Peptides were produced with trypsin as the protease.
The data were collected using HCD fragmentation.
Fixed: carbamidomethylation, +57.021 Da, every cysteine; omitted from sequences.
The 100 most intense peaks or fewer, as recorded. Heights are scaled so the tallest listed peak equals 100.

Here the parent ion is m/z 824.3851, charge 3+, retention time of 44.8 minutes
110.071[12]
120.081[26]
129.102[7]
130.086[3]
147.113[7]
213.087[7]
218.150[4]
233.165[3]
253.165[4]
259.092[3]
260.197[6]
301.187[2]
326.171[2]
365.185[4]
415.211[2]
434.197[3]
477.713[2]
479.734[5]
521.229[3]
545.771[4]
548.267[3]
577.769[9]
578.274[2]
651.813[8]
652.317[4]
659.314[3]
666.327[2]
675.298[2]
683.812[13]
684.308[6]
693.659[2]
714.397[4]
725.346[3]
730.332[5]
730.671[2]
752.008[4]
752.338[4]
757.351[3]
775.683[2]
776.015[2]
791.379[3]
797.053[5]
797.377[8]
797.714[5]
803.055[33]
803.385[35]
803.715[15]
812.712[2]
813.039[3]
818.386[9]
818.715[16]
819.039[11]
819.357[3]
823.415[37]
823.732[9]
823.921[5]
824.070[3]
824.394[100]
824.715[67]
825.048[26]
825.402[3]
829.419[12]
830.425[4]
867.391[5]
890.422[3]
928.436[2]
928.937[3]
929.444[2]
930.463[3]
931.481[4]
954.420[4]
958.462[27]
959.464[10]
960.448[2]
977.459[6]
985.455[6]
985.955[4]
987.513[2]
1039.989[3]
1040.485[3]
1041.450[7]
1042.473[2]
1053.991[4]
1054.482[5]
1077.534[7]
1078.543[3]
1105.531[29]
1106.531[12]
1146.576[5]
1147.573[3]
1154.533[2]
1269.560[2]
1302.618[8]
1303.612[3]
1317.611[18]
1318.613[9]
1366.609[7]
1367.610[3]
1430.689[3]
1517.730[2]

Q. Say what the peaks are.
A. y1 +K 147.113; y2 +A 218.150; y3 +M(ox) 365.185; y6 +NNH 730.332; y7 +H 867.391; y7^2 434.197; y8 +S 954.420; y8^2 477.713; y9 +S 1041.450; y9^2 521.229; y10 +L 1154.533; y10^2 577.769; y11 +D 1269.560; y12 +P 1366.609; y12^2 683.812; y13^2 +F 757.351; b6 714.397; b7 +D 829.419; b7^2 415.211; b8 +E 958.462; b8^2 479.734; b9 +F 1105.531; b11 +PD 1317.611; b11^2 659.314; b12 +L 1430.689; b13 +S 1517.730; b16^2 +SHN 928.436; b17^2 +N 985.455; b18^2 +H 1053.991; y1-H2O 129.102; y1-NH3 130.086; y3-CH4SO 301.187; y6-CH4SO 666.327; y7-CH4SO 803.385; y8-CH4SO 890.422; y9-CH4SO 977.459; y10-CH4SO^2 545.771; y12-CH4SO 1302.618; y12-CH4SO^2 651.813; y12-NH3^2 675.298; y13-CH4SO^2 725.346; b2-NH3 253.165; a8 930.463; a9 1077.534; p-CH4SO^3 803.055; p-H2O^3 818.386; p-NH3^3 818.715; internal PD 213.087; internal PDL 326.171; immonium H 110.071; immonium F 120.081; y10^2 iso1 578.274; y12-CH4SO^2 iso1 652.317; y12^2 iso1 684.308; b7 iso1 830.425; b16^2 iso1 928.937; b16^2 iso2 929.444; b8 iso1 959.464; b17^2 iso1 985.955; a9 iso1 1078.543; b9 iso1 1106.531; y12-CH4SO iso1 1303.612; b11 iso1 1318.613; y12 iso1 1367.610

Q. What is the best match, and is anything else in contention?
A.
  LRFPAEDEFPDLSSHNNHM(ox)AK: almost certain, 99%

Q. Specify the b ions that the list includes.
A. b6, b7, b8, b9, b11, b12, b13, b16, b17 and b18.